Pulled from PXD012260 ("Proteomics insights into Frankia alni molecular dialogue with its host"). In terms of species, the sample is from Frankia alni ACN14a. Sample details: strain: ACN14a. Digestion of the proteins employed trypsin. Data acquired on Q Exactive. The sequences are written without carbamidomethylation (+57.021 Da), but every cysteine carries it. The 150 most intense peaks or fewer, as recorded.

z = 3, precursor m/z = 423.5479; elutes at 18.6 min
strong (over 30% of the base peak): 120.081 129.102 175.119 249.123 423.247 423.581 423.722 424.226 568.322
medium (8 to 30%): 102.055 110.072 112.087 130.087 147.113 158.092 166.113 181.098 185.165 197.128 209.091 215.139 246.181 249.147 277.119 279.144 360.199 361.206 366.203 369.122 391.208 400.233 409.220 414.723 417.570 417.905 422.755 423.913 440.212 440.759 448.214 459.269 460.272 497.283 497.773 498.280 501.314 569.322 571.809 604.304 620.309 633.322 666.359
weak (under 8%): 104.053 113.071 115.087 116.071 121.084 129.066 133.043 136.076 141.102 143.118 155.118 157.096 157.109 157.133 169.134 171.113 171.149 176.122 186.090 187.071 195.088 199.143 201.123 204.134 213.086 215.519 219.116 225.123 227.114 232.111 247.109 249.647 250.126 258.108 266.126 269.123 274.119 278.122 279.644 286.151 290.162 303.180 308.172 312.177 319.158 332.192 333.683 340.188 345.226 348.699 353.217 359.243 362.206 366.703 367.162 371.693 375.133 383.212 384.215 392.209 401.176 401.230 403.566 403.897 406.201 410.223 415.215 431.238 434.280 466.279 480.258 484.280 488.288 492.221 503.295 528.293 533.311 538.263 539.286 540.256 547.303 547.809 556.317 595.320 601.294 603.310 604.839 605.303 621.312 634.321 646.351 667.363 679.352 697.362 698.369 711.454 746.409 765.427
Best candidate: M[Oxidation]VGEAVAEYRK (confidence 90%)
Mods: oxidation on M1; Elemental formula: C54H89N15O18S; Precursor error: -0.9 ppm; From protein: Transcription-repair-coupling factor (mfd, Q0RCG4); Residues: 1070-1080; Taxon: Frankia alni; Order taken from the database: M1-V2, G3-A5, Y9-R10
Labelled peaks: 102.055 is imm E, 104.053 is imm M, 112.087 is imm R-NH3, 129.102 is y1-H2O, 130.087 is y1-NH3, 136.076 is imm Y, 147.113 is y1, 219.116 is a2, 247.109 is b2, 333.683 is y5++, 383.212 is y6++, 440.212 is b5-CH4SO, 466.279 is y3, 539.286 is b6-CH4SO, 595.320 is y4, 666.359 is y5, 667.363 is y5 M+1, 765.427 is y6
Likely co-fragmented peptide: HGLTPDGQVGQR (3+), giving 175.119 is y1, 195.088 is b2, 303.180 is y2, 308.172 is b3, 360.199 is y3, 409.220 is b4, 459.269 is y4